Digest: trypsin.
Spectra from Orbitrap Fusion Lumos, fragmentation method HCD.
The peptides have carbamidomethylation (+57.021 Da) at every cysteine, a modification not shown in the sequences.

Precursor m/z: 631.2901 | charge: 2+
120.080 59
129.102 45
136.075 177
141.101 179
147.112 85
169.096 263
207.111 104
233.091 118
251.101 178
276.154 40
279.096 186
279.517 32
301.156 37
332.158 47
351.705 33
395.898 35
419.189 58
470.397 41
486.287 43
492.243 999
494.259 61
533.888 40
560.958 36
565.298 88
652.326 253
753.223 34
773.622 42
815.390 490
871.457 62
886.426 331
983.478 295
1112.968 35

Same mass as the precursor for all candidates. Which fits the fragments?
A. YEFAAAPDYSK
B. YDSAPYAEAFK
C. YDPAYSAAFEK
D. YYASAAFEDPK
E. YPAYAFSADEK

The answer is C, YDPAYSAAFEK.

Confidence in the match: 99%
Peak assignments: 147.112 y1 | 276.154 y2 | 494.259 y4 | 565.298 y5 | 652.326 y6 | 815.390 y7 | 886.426 y8 | 983.478 y9 | 492.243 y9++ | 279.096 b2 | 129.102 y1-H2O | 251.101 a2 | 141.101 int. PA-CO | 169.096 int. PA | 332.158 int. PAY | 419.189 int. PAYS | 120.080 imm. F | 136.075 imm. Y